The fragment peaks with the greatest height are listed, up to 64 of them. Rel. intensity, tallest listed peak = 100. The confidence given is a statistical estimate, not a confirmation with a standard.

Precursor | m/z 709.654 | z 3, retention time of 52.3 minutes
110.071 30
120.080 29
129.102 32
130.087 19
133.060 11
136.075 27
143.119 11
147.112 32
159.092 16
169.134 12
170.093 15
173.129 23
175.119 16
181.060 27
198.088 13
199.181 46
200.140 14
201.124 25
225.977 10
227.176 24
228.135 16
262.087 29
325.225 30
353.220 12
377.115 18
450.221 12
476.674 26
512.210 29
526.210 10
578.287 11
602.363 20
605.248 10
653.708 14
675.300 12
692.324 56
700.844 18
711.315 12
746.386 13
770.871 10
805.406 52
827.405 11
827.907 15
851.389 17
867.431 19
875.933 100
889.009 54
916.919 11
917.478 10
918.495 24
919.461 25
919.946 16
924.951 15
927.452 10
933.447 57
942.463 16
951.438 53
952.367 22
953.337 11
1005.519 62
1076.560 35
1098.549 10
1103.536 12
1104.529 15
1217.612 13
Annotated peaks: y1 = 147.112; y4 = 450.221; y5 = 578.287; y6 = 692.324; y7 = 805.406; y8 = 918.495; y9 = 1005.519; y10 = 1076.560; y14^2+ = 770.871; y15^2+ = 827.405; y16^2+ = 875.933; y17^2+ = 933.447; b2 = 262.087; b3 = 377.115; y1-H2O = 129.102; y1-NH3 = 130.087; y6-NH3 = 675.300; y16-NH3^2+ = 867.431; y17-NH3^2+ = 924.951; b2-CH4SO = 198.088; y15^2+ isotope = 827.907
Best match: NM(+15.99)DPLNDNVASLLNQSTDK with a sodium ion in place of a proton (+21.982 Da); the site is not settled
How sure: fairly high

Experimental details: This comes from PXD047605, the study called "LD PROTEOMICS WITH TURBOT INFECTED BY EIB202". Material from Scophthalmus maximus was analysed. The sample: material: liver lipid droplets; time: 48 hours post-injection; treatment: PBS injection (control). Proteins were digested with trypsin. Instrument and fragmentation method: Q Exactive HF, HCD.